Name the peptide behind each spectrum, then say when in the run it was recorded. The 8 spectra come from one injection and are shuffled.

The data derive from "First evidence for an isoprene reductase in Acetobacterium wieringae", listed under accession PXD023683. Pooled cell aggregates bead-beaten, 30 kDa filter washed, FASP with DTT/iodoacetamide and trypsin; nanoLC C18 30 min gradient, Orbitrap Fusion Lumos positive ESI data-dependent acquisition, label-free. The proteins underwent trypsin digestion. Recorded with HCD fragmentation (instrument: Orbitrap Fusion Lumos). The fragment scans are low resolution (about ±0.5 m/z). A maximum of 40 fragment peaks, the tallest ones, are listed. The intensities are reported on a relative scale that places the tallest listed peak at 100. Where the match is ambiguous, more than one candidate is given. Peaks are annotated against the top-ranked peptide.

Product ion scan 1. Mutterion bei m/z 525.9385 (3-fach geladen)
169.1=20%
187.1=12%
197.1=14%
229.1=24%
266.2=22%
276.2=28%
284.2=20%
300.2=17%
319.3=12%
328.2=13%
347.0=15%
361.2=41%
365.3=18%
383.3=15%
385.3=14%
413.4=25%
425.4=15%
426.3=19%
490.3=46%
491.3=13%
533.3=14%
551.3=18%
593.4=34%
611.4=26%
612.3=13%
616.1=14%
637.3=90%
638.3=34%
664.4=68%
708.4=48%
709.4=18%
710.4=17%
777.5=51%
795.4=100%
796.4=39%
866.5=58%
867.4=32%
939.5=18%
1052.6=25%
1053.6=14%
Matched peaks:
y7 795.4
y5 637.3
y8 866.5
y6 708.4
y4 490.3
y3 361.2
y7 isotope 796.4
b6-H2O 593.4
y5 isotope 638.3
y8 isotope 867.4
b6 611.4
y10 1052.6
b2 229.1
b10 939.5
y6 isotope 709.4
a3 300.2
b4 425.4
b7-H2O 2+ 347.0
y10 isotope 1053.6
y12-H2O 2+ 616.1
b6 isotope 612.3
b3 328.2
y4 isotope 491.3
y5 2+ 319.3
Best candidate: IDVPVSVASAFEGER
How sure: 99%
Elution time: 37.8 minutes

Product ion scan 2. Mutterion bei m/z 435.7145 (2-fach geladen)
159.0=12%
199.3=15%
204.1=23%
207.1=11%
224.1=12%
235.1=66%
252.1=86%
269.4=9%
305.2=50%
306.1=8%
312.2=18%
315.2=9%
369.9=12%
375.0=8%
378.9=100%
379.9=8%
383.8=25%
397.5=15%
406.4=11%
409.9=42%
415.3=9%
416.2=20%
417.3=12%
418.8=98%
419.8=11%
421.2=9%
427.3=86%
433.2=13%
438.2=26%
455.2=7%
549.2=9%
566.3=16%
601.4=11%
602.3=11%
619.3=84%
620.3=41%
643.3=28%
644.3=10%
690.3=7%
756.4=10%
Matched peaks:
y6 2+ 378.9
b2 252.1
y5 619.3
b2-NH3 235.1
y3 305.2
y5 isotope 620.3
b3 438.2
y2 204.1
y4-NH3 416.2
b4 566.3
y4 433.2
imm W 159.0
a2 224.1
y5-NH3 602.3
y5-H2O 601.4
y6 756.4
y4-H2O 415.3
b3-NH3 421.2
b4-NH3 549.2
Best candidate: NHWQTGK
How sure: 99%
Elution time: 20.5 minutes

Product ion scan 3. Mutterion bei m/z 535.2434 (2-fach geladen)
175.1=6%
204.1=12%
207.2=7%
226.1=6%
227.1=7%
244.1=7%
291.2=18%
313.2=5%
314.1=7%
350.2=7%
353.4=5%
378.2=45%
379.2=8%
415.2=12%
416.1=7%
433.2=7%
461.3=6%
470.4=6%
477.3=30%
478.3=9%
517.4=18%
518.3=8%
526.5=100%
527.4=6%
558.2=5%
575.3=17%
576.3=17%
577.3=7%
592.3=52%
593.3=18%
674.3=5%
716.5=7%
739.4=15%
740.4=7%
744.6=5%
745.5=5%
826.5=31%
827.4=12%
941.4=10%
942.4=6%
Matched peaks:
prec-H2O 2+ 526.5
y6 592.3
y4 378.2
y8 826.5
y5 477.3
y3 291.2
b5-H2O or y6-NH3 575.3
y7 739.4
y8 isotope 827.4
y2 204.1
y9 941.4
y4 isotope 379.2
b2 244.1
b2-NH3 227.1
y7 isotope 740.4
b3-NH3 314.1
y9 isotope 942.4
b2-H2O 226.1
b4-NH3 461.3
b6-H2O 674.3
b3-H2O 313.2
Best candidate: QDSFDVSSGK
How sure: 99%
Elution time: 25.4 minutes

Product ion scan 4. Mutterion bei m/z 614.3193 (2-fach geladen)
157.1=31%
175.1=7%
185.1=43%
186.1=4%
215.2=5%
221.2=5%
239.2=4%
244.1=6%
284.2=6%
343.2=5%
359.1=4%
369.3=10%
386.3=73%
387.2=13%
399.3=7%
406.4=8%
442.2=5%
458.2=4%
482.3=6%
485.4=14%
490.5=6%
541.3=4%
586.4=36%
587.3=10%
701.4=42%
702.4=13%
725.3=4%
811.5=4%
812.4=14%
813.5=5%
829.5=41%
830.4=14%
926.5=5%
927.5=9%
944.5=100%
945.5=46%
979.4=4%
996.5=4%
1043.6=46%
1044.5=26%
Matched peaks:
y8 944.5
y3 386.3
y9 1043.6
y8 isotope 945.5
b2 185.1
y6 701.4
y7 829.5
y5 586.4
a2 or y1-H2O 157.1
y9 isotope 1044.5
y7 isotope 830.4
y7-NH3 812.4
y4 485.4
y6 isotope 702.4
y3 isotope 387.2
y3-NH3 369.3
y5 isotope 587.3
y8-NH3 927.5
b4 399.3
y1 175.1
b3 284.2
y7-NH3 isotope 813.5
y8-H2O 926.5
y7-H2O 811.5
b7-H2O 725.3
Best candidate: ALVDQDTVPNR
How sure: 99%
Elution time: 26.7 minutes

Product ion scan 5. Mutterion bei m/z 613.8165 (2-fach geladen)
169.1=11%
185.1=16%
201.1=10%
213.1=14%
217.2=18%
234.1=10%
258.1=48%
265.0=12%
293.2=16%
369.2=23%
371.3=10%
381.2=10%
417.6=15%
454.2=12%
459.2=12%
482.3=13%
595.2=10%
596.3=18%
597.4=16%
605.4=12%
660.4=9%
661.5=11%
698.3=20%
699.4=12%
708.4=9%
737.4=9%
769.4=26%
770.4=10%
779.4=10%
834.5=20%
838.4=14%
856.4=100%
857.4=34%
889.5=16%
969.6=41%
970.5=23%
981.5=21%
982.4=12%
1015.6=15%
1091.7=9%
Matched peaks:
y8 856.4
b3 258.1
y9 969.6
y8 isotope 857.4
y7 769.4
y9 isotope 970.5
y6 698.3
y2-NH3 217.2
y8-H2O 838.4
y7 isotope 770.4
y2 234.1
b4 371.3
y3 381.2
Best candidate: SGLLSATTDFSK
How sure: 99%
Elution time: 33.2 minutes

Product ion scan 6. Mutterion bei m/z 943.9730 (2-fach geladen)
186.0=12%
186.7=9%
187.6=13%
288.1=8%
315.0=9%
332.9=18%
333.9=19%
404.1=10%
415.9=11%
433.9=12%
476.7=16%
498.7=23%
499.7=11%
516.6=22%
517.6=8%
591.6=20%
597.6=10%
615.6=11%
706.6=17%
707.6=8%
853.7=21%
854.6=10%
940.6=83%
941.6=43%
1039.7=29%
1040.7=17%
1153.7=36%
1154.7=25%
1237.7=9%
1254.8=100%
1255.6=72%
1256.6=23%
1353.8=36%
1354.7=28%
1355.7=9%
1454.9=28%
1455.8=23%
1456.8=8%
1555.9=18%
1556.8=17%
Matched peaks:
y11 1254.8
y8 940.6
y11 isotope 1255.6
y8 isotope 941.6
y10 1153.7
y12 1353.8
y9 1039.7
y13 1454.9
y12 isotope 1354.7
y10 isotope 1154.7
y13 isotope 1455.8
b5-H2O 516.6
y7 853.7
y5 591.6
y14 1555.9
y6 or a7 706.6
y9 isotope 1040.7
y14 isotope 1556.8
y4 476.7
b6-H2O 615.6
y7 isotope 854.6
y11-NH3 1237.7
b5-H2O isotope 517.6
Best candidate: ALFTTVTNVSFDDESIK
How sure: 99%
Elution time: 37.6 minutes

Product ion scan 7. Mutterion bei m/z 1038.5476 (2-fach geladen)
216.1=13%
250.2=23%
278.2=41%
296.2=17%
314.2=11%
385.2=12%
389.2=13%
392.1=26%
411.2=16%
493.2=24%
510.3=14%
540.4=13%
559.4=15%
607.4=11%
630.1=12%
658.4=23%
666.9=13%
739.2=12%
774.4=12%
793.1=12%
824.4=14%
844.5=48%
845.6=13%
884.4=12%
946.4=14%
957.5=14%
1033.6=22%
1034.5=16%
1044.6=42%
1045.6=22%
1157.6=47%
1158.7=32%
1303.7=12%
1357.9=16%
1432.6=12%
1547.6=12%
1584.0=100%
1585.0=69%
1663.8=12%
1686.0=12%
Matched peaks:
y15 1584.0
y15 isotope 1585.0
y8 844.5
y11 1157.6
y10 1044.6
b2 278.2
y11 isotope 1158.7
b3 392.1
b4 493.2
y6 658.4
a2 250.2
y10 isotope 1045.6
y13 1357.9
y5 559.4
y9 957.5
y8 isotope 845.6
y3 389.2
Best candidate: NYNTPESILSLGEVGLLEK
How sure: 99%
Elution time: 42.3 minutes

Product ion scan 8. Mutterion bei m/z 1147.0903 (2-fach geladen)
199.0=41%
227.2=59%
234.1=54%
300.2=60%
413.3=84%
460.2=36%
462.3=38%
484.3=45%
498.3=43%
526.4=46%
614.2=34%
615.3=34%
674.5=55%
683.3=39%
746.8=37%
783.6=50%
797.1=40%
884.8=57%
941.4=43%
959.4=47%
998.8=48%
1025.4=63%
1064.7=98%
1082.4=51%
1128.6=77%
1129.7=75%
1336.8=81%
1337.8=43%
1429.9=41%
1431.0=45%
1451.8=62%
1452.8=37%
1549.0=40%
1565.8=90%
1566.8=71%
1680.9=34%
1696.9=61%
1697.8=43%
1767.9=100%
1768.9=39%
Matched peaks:
y16 1767.9
y9 1064.7
y14 1565.8
b4 413.3
y12 1336.8
y14 isotope 1566.8
y13 1451.8
y15 1696.9
b2 227.2
y16 2+ 884.8
y6 674.5
y2 234.1
y14 2+ 783.6
y18 2+ 998.8
b5 526.4
y15 isotope 1697.8
y12 isotope 1337.8
y16 isotope 1768.9
y4 462.3
y13 isotope 1452.8
Best candidate: ILADLAMNDSNAFKDLVEVSK
How sure: 99%
Elution time: 39.5 minutes